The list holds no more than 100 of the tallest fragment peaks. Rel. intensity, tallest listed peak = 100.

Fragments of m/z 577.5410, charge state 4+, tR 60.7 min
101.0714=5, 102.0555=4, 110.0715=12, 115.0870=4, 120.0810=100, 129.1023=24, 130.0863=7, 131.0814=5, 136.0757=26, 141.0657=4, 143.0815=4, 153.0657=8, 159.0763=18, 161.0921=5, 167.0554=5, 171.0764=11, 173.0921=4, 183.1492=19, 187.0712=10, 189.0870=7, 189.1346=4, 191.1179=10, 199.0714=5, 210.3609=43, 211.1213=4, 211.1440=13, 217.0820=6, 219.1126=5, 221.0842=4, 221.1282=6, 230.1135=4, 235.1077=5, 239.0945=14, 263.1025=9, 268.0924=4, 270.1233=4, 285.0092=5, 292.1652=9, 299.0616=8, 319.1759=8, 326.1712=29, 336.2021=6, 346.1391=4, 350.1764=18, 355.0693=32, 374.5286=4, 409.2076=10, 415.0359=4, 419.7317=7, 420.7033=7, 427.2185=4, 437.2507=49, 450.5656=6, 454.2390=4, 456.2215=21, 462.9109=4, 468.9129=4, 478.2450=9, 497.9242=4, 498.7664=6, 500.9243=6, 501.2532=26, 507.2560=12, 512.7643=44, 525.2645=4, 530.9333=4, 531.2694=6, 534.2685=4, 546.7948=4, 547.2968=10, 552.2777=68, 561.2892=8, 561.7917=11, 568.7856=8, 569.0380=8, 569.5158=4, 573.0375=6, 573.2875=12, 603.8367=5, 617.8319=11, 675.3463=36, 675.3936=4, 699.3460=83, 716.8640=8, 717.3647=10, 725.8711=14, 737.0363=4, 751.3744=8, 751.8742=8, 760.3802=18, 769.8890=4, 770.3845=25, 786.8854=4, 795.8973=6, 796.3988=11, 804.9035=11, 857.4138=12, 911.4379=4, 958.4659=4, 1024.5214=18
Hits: {"GEYKPHQALPIDTTAFDTFR": "90%"}
Modifications: none | Chemical formula: C105H155N27O32 | Monoisotopic mass: 2306.1331 Da | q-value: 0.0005 | Neutral mass: 2306.135 Da | Residues whose order the peaks leave open: G1-E2, Y3-Q7, T14-R20
Labelled peaks:
857.4138: y7
958.4659: y8
187.0712: b2
420.7033: b7++
911.4379: b8
456.2215: b8++
1024.5214: b9
512.7643: b9++
561.2892: b10++
374.5286: b10+++
617.8319: b11++
675.3463: b12++
450.5656: b12+++
725.8711: b13++
716.8640: b13-H2O++
159.0763: a2
573.0375: p-H2O++++
573.2875: p-NH3++++
326.1712: internal PID
427.2185: internal PIDT
547.2968: internal PHQAL
101.0714: imm(Q)
102.0555: imm(E)
110.0715: imm(H)
120.0810: imm(F)
136.0757: imm(Y)
561.7917: b10++ isotope
717.3647: b13-H2O++ isotope

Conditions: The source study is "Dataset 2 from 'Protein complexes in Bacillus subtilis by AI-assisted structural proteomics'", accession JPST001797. In terms of species, the sample is from Bacillus subtilis subsp. subtilis str. 168. Experimental condition: strain: 168; material: cell debris (insoluble fraction); treatment: in-cell crosslinking with DSSO; fraction: SCX 14. Protease for the digest: trypsin. Measurements were performed with Q Exactive HF as the instrument.